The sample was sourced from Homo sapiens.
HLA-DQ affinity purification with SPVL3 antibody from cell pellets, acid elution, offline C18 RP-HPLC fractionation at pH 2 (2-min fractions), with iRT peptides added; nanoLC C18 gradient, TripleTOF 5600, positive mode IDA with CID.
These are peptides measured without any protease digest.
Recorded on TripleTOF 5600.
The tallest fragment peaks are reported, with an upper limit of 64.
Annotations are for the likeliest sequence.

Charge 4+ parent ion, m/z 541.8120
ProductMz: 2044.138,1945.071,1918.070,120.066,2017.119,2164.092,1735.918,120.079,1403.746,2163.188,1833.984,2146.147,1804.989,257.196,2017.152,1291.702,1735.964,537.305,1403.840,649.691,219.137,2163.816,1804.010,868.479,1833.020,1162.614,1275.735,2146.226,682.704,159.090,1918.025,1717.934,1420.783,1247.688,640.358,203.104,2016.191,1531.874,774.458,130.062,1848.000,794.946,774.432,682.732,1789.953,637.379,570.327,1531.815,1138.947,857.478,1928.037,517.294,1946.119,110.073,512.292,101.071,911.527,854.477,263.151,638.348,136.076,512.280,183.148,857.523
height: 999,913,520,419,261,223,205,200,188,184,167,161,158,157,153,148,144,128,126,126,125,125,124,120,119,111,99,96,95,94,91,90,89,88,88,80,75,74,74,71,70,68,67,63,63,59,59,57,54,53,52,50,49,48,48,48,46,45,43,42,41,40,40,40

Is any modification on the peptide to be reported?
No, none to report.

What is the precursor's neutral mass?
2163.219 Da = 4 × (m/z − 1.00728).

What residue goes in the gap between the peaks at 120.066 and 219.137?
The spacing of 99.071 matches valine (V), whose residue mass is 99.068.

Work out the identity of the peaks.
- 120.066: y1
- 219.137: y2
- 774.458: b6
- 1162.614: b9
- 1275.735: b10
- 638.348: b10++
- 1403.746: b11
- 1531.874: b12
- 794.946: b13++
- 1735.964: b14
- 868.479: b14++
- 1833.020: b15
- 1946.119: b16
- 857.478: b7-H2O
- 1717.934: b14-H2O
- 537.305: p-H2O++++
- 101.071: imm(Q)
- 120.079: imm(F)
- 159.090: imm(W)

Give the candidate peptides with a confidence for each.
VKRMMKTWTLQKGFPLVT (99%)

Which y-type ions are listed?
y1 and y2.

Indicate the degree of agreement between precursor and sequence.
With a calculated m/z of 541.8088, the error comes to +5.9 ppm.

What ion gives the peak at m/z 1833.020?
The annotation at m/z 1833.020 is b15, which stands for the first 15 residues (VKRMMKTWTLQKGFP), charge 1+.

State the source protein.
Leucyl-cystinyl aminopeptidase (LNPEP, Q9UIQ6), residues 603 to 620.